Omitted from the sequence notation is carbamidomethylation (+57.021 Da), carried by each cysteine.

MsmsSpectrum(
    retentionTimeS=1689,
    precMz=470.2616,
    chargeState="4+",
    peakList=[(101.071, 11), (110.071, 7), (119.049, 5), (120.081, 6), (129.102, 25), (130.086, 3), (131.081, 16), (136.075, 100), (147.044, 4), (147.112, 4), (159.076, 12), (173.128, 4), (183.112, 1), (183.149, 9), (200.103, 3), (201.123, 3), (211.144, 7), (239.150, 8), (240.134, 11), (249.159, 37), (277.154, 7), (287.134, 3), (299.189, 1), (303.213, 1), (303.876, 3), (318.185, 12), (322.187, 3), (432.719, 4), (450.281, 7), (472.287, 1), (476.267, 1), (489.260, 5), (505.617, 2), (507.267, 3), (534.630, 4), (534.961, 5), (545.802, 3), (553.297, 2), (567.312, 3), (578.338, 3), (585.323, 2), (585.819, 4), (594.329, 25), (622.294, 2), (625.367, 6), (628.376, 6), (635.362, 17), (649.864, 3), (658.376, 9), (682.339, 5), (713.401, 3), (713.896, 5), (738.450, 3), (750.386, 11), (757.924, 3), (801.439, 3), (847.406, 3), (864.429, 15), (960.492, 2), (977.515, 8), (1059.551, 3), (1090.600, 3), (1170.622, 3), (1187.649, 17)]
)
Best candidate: YLSAQKPLLNDGQFRK
Conf.: confident, 99%
PTMs: none; Formula: C85H136N24O24; Monoisotopic mass: 1877.0159 Da; Bond coverage: 13 of 15; Species: Homo sapiens; Neutral mass: 1877.017 Da
Explained peaks:
136.075	immonium Y
249.159	a2
129.102	y1-H2O
594.329	y10++
1187.649	y10
635.362	y5
131.081	int. SA-CO
864.429	y7
318.185	y5++
159.076	int. SA
101.071	immonium Q
750.386	y6
658.376	y11++
183.149	int. PL-CO
977.515	y8
211.144	int. PL
450.281	y3
277.154	b2
120.081	immonium F
713.896	y12-NH3++
489.260	y8++
534.961	y14+++ isotope
534.630	y14+++
432.719	y7++
173.128	int. LS-CO
585.819	y10-NH3++
147.112	y1
545.802	y9++
649.864	y11-NH3++
201.123	int. LS
757.924	y13++
1090.600	y9
287.134	int. SAQ
801.439	y14++
578.338	y4
847.406	y7-NH3
1170.622	y10-NH3
200.103	int. AQ
130.086	y1-NH3
713.401	y12-H2O++
585.323	y10-H2O++
553.297	int. PLLND
960.492	y8-NH3
505.617	y13+++
303.213	y2
183.112	int. LS-H2O

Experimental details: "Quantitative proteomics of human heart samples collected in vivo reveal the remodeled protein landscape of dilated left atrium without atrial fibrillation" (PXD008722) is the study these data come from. Organism: Homo sapiens. Sample details: material: right atrium biopsy; clinical group: mitral valve regurgitation; fraction: 5. The sample was digested using trypsin. MS2 spectra: HCD, acquired on Q Exactive.